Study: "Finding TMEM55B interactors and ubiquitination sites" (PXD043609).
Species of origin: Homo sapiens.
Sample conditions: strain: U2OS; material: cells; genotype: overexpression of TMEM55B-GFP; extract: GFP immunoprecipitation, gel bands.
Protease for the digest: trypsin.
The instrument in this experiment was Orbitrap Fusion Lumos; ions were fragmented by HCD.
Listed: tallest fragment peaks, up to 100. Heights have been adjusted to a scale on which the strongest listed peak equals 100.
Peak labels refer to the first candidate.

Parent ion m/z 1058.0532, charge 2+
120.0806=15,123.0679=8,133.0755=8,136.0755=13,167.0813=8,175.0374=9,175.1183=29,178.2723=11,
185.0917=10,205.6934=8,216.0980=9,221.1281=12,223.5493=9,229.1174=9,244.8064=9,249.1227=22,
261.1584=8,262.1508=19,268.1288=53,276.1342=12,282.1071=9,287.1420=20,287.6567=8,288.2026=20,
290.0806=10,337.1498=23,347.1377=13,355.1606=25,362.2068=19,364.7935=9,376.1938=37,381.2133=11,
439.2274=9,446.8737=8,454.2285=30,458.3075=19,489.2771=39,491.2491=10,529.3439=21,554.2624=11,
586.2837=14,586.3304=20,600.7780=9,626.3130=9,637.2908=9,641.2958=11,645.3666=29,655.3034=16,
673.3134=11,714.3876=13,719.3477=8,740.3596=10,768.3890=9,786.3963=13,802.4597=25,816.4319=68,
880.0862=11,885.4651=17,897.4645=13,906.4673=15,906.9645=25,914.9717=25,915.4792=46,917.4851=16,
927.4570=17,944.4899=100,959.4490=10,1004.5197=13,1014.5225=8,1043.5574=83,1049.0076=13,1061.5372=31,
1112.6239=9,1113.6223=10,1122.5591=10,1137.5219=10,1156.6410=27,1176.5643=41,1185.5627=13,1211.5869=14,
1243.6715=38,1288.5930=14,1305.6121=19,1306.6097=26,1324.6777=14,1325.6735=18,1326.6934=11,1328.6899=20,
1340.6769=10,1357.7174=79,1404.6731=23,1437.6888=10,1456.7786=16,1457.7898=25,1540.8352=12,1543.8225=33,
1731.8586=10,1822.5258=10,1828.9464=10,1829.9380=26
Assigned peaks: 944.4899 y9, 1043.5574 y10, 1357.7174 y13, 816.4319 y8, 915.4792 y18^2+ 13C, 489.2771 y4, 1243.6715 y12, 376.1938 y3, 1543.8225 y15, 175.1183 y1, 645.3666 y6, 1156.6410 y11, 906.9645 y18-NH3^2+ 13C, 1457.7898 y14 13C, 914.9717 y18^2+, 287.1420 b2, 262.1508 y2, 927.4570 y9-NH3, 1456.7786 y14, 906.4673 y18-NH3^2+, 586.2837 int PSTSVN, 641.2958 b6-H2O, 554.2624 b5-H2O, 740.3596 b7-H2O, 1828.9464 y18, 959.4490 b9
Candidate: (ac)-MLPSTSVNSLVQGNGVLNSR, probability 90%
Mods: acetylation on the N-terminus; Calculated mass: 2114.0790 Da; Intensity explained: 44%; Bond coverage: 14 of 19; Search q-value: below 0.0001; Protein: Protein unc-50 homolog (UNC50, Q53HI1); Taxon: Homo sapiens